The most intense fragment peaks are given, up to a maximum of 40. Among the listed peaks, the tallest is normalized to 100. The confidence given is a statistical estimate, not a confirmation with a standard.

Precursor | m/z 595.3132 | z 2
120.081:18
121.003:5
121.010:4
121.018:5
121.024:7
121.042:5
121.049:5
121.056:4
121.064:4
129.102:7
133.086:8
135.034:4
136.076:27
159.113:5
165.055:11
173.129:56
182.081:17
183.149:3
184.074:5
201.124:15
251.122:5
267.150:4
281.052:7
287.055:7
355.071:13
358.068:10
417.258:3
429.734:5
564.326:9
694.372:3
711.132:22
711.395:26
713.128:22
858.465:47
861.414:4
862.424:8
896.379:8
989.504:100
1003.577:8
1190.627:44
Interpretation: TVMFFFRNK (firm)
Elemental formula: C57H84N14O12S | Precursor error: +0.4 ppm | Intensity explained: 51% | Protein: Thioredoxin-like protein 4A (TXNL4A, P83876) | Organism: Homo sapiens | Observed mass: 1188.612 Da | Residues the ladder does not order: T1-V2, R7-K9
Annotated peaks: F immonium at 120.081 | y(1)-H2O at 129.102 | a(2) at 173.129 | b(2) at 201.124 | y(3) at 417.258 | y(6)++ at 429.734 | y(4) at 564.326 | y(5)-NH3 at 694.372 | y(5) at 711.395 | y(6) at 858.465 | y(7) at 989.504

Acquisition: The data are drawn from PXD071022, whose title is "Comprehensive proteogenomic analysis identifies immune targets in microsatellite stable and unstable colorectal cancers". Sample: Homo sapiens. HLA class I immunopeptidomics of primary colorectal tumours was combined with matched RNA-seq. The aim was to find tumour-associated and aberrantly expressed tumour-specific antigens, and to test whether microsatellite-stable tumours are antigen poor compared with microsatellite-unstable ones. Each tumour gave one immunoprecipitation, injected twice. Sample details: material: primary tumor tissue (colon); clinical group: colorectal adenocarcinoma; extract: HLA class I peptides (W6/32 immunoprecipitation). No protease was added before measurement. The peptides were measured on Orbitrap Ascend.